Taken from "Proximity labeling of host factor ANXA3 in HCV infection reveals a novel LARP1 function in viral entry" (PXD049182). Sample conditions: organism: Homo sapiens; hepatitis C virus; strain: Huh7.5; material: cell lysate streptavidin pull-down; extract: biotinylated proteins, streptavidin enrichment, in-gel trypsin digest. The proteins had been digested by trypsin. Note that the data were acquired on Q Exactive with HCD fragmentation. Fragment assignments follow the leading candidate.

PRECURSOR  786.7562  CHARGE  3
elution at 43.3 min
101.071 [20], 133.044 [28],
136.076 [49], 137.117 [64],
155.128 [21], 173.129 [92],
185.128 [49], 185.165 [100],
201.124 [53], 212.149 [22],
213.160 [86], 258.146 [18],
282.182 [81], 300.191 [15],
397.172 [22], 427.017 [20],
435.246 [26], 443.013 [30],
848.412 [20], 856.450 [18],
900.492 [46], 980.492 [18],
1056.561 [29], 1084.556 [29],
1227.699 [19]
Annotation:
185.17 → a2
173.13 → internal LS-CO
213.16 → b2
282.18 → b3-H2O
137.12 → y1-H2O
201.12 → internal LS
185.13 → internal AI
900.49 → y18^2+
1084.56 → y11
133.04 → C(cam) immonium
435.25 → internal PSNK[Label:13C(6)15N(2)]
212.15 → y2
155.13 → y1
101.07 → Q immonium
980.49 → y19^2+
856.45 → y9
300.19 → b3
Best candidate: VLSVC[Carbamidomethyl]PSNK[Label:13C(6)15N(2)]PAIVEAGGM[Oxidation]QALGK[Label:13C(6)15N(2)]
P(correct): 90%
Competing matches: none in contention
Calculated mass: 2357.2418 Da | Mass error: +2.1 ppm | Share of listed intensity explained: 79% | Cleavages seen: 8 of 22 | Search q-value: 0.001 | Protein match: Junction plakoglobin (JUP, P14923) | Measured neutral mass: 2357.247 Da | Residues the ladder does not order: V1-L2, P6-I12, V13-E14, A15-L21